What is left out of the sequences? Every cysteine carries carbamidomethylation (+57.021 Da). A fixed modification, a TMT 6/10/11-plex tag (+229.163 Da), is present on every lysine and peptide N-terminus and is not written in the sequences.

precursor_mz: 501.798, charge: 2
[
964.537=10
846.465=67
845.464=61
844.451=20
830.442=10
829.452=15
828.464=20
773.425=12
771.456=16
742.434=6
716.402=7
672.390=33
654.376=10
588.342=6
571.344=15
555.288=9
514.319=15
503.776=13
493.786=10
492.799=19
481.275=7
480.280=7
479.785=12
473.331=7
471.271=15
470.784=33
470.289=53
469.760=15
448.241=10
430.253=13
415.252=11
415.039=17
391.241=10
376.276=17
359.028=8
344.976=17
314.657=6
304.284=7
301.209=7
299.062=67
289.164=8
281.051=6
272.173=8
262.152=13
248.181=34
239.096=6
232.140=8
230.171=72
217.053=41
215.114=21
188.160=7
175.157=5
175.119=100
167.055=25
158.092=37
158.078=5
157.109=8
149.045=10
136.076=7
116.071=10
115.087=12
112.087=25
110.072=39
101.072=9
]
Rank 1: GGAVGTVGR, confident
Modified residues: only the fixed ones
Calculated monoisotopic mass: 1001.5821 Da
Intensity explained: 36%
Backbone bonds with an ion: 7 of 8
Protein: Toll-interacting protein (Tollip, A2RUW1)
Protein's organism: Rattus norvegicus
Observed mass: 1001.581 Da
Specificity: one end was not made by the enzyme
Residues whose order the peaks leave open: G2-A3
Peaks accounted for:
[
964.537=10 none
846.465=67 none
845.464=61 none
844.451=20 none
830.442=10 none
829.452=15 none
828.464=20 b_8
773.425=12 none
771.456=16 b_7
742.434=6 none
716.402=7 y_8
672.390=33 b_6
654.376=10 b_6-H2O
588.342=6 y_6
571.344=15 b_5
555.288=9 none
514.319=15 b_4
503.776=13 none
493.786=10 none
492.799=19 precursor-H2O^2
481.275=7 none
480.280=7 none
479.785=12 none
473.331=7 none
471.271=15 y_5-H2O
470.784=33 none
470.289=53 none
469.760=15 none
448.241=10 none
430.253=13 none
415.252=11 b_3
415.039=17 none
391.241=10 none
376.276=17 none
359.028=8 none
344.976=17 none
314.657=6 none
304.284=7 none
301.209=7 none
299.062=67 none
289.164=8 none
281.051=6 none
272.173=8 none
262.152=13 none
248.181=34 none
239.096=6 none
232.140=8 y_2
230.171=72 tag ion
217.053=41 none
215.114=21 y_2-NH3
188.160=7 none
175.157=5 none
175.119=100 y_1
167.055=25 none
158.092=37 y_1-NH3
158.078=5 none
157.109=8 y_1-H2O
149.045=10 none
136.076=7 none
116.071=10 none
115.087=12 none
112.087=25 imm. R-NH3
110.072=39 none
101.072=9 none
]

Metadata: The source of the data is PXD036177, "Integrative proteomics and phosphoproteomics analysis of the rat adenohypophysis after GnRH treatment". The sample under study is from Rattus norvegicus. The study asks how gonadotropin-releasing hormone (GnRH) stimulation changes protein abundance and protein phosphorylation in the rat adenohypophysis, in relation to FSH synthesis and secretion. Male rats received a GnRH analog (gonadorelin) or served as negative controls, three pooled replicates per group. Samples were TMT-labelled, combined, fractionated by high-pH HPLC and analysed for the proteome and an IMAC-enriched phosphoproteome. Sample conditions: material: adenohypophysis; multiplexed conditions: negative control and GnRH (gonadorelin) treated. Proteins were cut into peptides with trypsin. Instrument: Q Exactive HF (fragmentation by HCD).